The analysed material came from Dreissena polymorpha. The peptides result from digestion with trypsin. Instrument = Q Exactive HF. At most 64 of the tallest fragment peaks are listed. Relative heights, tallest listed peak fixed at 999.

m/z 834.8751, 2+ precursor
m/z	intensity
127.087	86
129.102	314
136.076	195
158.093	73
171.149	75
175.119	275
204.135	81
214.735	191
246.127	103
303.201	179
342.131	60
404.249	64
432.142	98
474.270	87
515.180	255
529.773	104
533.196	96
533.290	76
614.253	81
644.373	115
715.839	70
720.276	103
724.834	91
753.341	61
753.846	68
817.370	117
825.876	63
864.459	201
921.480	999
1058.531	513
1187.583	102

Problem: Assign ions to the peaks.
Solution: 921.480 y9; 1058.531 y10; 175.119 y1; 864.459 y8; 136.076 Y immonium; 644.373 y6; 529.773 y10^2; 1187.583 y11; 724.834 y13^2; 474.270 y4; 158.093 y1-17; 753.846 y14^2+i; 825.876 precursor-18^2; 753.341 y14^2

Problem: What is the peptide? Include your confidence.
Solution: YGTC[Carbamidomethyl]EHGGYGLGLER, confident